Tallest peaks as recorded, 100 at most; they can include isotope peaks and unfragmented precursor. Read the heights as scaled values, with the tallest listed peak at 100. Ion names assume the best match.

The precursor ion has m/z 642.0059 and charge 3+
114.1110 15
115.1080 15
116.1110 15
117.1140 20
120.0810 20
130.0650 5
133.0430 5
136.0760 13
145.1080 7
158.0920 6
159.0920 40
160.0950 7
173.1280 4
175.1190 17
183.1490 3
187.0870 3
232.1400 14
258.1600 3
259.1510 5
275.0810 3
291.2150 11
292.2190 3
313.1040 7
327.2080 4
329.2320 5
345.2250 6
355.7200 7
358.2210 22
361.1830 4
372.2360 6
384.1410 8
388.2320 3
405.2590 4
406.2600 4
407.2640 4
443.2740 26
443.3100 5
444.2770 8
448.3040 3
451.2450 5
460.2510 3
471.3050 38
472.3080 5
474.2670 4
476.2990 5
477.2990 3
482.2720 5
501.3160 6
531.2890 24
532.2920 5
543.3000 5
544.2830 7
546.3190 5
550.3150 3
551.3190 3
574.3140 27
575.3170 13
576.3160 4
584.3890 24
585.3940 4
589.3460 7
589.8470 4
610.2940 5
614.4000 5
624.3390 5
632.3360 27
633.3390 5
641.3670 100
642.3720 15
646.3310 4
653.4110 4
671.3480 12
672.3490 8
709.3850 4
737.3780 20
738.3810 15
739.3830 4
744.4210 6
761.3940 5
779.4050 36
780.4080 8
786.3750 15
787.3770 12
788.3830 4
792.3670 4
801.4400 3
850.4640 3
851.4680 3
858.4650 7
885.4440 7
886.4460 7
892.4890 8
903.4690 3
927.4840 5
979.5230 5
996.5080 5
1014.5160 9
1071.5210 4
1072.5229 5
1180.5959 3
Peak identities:
y1: 175.1190
y2: 232.1400
y3: 361.1830
y4: 474.2670
y5: 531.2890
y6: 632.3360
y7: 779.4050
y8: 892.4890
y9: 979.5230
y12: 1180.5959
b1: 259.1510
b2: 358.2210
b3: 471.3050
b4: 584.3890
b5: 744.4210
b6: 801.4400
b7: 858.4650
y1-NH3: 158.0920
y7-H2O: 761.3940
b8-H2O: 927.4840
b9-H2O: 1014.5160
a3: 443.3100
int(C[Carbamidomethyl]GG): 275.0810
Imm-F: 120.0810
Imm-C(cam): 133.0430
whole tag: 145.1080
tag reporter: 114.1110
tag reporter: 115.1080
tag reporter: 116.1110
tag reporter: 117.1140
b3 M+1: 472.3080
y5 M+1: 532.2920
b4 M+1: 585.3940
y6 M+1: 633.3390
y7 M+1: 780.4080
Assignment: [iTRAQ4plex]-NVILC[Carbamidomethyl]GGSSLFTGLEGR
Conf.: 99%
Alternative assignments: -
Modified residues: an iTRAQ 4-plex tag on the N-terminus and carbamidomethylation on C5; Mass error: -2.4 ppm; Matched intensity: 42%; Cleavages seen: 16 of 16; Organism: Mus musculus; Observed mass: 1922.996 Da; Residues whose order the peaks leave open: none

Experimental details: The material is from Mus musculus. Proteolysis: trypsin. The experiment used Q Exactive as its mass spectrometer.